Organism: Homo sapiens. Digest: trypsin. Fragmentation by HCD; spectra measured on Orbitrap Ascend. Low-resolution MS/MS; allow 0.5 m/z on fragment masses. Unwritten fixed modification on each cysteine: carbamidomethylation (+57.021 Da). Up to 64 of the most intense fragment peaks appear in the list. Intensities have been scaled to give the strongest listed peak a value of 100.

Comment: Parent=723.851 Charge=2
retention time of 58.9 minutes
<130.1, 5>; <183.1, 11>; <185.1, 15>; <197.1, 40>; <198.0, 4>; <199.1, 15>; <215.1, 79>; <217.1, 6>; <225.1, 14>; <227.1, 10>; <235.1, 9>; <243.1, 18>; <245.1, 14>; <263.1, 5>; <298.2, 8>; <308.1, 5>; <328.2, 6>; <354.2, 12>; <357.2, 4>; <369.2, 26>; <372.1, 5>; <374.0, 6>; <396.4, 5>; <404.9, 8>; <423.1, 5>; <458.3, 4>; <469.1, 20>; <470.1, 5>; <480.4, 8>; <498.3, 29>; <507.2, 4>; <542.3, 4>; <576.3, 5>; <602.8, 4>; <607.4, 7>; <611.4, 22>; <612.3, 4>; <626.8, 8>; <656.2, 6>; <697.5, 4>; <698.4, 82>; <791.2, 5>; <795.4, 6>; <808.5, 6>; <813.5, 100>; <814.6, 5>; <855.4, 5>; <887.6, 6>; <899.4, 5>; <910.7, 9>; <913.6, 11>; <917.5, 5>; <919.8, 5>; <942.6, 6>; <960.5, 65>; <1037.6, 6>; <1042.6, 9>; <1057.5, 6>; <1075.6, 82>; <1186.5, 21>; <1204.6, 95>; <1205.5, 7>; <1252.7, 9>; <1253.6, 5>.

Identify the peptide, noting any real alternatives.
* EIEDFDSLEALR(+10), probability 0.99

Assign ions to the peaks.
mz,ion
813.5,y7
1204.6,y10
698.4,y6
1075.6,y9
215.1,a2
960.5,y8
498.3,y4
369.2,y3
611.4,y5
1186.5,y10-H2O
469.1,b4-H2O
243.1,b2
185.1,y1
225.1,b2-H2O
354.2,b3-H2O
298.2,y2
1205.5,y10 M+1
942.6,y8-H2O
1057.5,y9-H2O
795.4,y7-H2O
372.1,b3
814.6,y7 M+1
470.1,b4-H2O M+1
602.8,y10 2+
612.3,y5 M+1

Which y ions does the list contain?
y1, y2, y3, y4, y5, y6, y7, y8, y9 and y10.

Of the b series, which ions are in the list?
b2 and b3.